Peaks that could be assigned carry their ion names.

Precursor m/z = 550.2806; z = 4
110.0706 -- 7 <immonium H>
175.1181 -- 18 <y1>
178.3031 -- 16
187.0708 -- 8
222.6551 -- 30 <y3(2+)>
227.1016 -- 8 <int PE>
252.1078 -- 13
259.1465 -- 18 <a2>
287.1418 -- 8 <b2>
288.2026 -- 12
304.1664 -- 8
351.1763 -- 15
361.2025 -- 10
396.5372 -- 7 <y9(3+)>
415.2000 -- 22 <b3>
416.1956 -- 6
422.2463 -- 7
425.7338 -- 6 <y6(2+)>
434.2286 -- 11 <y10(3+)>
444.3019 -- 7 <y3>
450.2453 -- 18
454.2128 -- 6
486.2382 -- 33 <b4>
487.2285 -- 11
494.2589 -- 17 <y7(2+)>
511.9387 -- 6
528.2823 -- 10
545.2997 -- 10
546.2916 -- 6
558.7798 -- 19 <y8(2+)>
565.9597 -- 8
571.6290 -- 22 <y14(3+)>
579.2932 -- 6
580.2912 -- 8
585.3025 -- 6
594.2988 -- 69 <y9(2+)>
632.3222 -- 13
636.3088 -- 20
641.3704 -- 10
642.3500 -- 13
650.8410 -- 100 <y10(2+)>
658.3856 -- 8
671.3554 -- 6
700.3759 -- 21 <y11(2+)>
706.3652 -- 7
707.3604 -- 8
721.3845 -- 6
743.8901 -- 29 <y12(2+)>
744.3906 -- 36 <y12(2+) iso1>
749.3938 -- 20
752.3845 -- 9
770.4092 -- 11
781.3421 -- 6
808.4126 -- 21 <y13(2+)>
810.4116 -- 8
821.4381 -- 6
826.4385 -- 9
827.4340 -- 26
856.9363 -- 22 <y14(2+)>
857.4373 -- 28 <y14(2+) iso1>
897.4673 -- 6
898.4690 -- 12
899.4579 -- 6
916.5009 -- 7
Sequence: (+26)-M(ox)LQAPESVLAEHYQDLRR [85%]; another sequence or form [15%]
Calculated monoisotopic mass: 2197.0950 Da
Explained intensity: 58%
Cleavages seen: 13 of 17
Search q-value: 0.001
Protein match: Nucleoside diphosphate kinase, mitochondrial (NME4, O00746)

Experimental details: Species: Homo sapiens. Sample details: strain: HEK293T; material: cells; treatment: bait: NME4. For digestion, trypsin was used. The instrument was Q Exactive HF, and the fragmentation method was HCD.